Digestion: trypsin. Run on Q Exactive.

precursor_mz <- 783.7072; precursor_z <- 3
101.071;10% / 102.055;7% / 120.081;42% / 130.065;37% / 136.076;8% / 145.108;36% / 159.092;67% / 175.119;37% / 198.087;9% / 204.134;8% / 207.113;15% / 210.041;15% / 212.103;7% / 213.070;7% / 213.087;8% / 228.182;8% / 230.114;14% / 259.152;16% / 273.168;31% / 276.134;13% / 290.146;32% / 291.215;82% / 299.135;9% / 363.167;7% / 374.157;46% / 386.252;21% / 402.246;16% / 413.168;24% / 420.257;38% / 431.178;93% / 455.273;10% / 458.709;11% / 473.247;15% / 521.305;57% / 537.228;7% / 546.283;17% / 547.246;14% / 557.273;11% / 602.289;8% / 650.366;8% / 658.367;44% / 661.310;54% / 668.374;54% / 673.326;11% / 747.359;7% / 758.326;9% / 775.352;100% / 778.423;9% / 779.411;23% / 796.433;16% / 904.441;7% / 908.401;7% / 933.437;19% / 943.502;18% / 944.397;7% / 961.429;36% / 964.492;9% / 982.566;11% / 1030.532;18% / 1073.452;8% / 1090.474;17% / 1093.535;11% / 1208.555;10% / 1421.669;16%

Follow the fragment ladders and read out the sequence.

The neutral mass calculated from the precursor m/z 783.7072 and charge 3+ is 2348.100 Da.

Starting from water plus a proton (19.018), the y series reads from the C-terminus:
y1 291.215: +272.197 = K(+144.10)
y2 420.257: +129.042 = E
y3 521.305: +101.048 = T
y4 668.374: +147.069 = F
y5 796.433: +128.059 = Q
y6 943.502: +147.069 = F
y7 1030.532: +87.030 = S
Spacing between the final y ion and MH+: 1318.58 = a gap of unknown composition

Series: b; read from: N-terminus; start: a proton (1.007):
b1 273.168: +272.161 = Q with the terminal +144.10
b2 386.252: +113.084 = L/I
b3 546.283: +160.031 = C(+57.02)
b4 661.310: +115.027 = D
b5 775.352: +114.042 = N
b6 961.429: +186.077 = W
b7 1090.474: +129.045 = E

From b 1090.474, y 1030.532 and the neutral mass: 229.11 = a mass that would fit Q + T

These singly charged ions give only part of the sequence: (itraq4)-QLC(cam)DNWE{229.11}SFQFTEK(itraq4). L = Leu or Ile.

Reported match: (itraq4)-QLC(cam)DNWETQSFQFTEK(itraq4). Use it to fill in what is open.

TQ accounts for the 229.11 gap (calc. 229.106).
Whole peptide: calculated 2348.099 Da, measured 2348.100.

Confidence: very high, 99%
What each peak is:
| m/z | ion |
|---|---|
| 101.071 | imm Q |
| 102.055 | imm E |
| 120.081 | imm F |
| 145.108 | tag ion |
| 159.092 | imm W |
| 212.103 | internal TQ-H2O |
| 230.114 | internal TQ |
| 273.168 | b1 |
| 276.134 | internal FQ |
| 291.215 | y1 |
| 363.167 | internal QSF |
| 386.252 | b2 |
| 402.246 | y2-H2O |
| 420.257 | y2 |
| 521.305 | y3 |
| 546.283 | b3 |
| 650.366 | y4-H2O |
| 661.310 | b4 |
| 668.374 | y4 |
| 747.359 | a5 |
| 758.326 | b5-NH3 |
| 775.352 | b5 |
| 778.423 | y5-H2O |
| 779.411 | y5-NH3 |
| 796.433 | y5 |
| 933.437 | a6 |
| 943.502 | y6 |
| 944.397 | b6-NH3 |
| 961.429 | b6 |
| 1030.532 | y7 |
| 1073.452 | b7-NH3 |
| 1090.474 | b7 |